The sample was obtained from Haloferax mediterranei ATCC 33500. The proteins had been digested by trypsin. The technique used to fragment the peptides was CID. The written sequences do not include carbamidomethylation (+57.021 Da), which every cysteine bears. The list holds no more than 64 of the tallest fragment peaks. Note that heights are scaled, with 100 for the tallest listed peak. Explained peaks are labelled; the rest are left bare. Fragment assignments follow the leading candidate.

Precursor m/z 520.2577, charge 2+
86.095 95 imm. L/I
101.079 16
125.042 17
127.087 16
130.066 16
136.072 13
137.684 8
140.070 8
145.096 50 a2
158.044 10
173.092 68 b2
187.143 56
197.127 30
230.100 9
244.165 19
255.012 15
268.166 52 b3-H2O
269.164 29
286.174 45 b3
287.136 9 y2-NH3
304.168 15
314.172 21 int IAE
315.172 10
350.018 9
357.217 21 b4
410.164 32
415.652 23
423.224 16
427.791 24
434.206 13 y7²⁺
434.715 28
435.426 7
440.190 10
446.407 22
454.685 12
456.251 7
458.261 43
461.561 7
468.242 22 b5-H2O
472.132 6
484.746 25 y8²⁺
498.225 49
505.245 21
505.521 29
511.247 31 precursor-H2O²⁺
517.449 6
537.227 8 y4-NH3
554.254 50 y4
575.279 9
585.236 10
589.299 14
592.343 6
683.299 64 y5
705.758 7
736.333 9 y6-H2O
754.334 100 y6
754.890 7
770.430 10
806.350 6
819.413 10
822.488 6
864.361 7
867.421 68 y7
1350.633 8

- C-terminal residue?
  That is arginine (R).

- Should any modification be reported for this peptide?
  None to report.

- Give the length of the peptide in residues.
  9 residues long.

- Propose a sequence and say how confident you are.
  * ATIAESYER: almost certain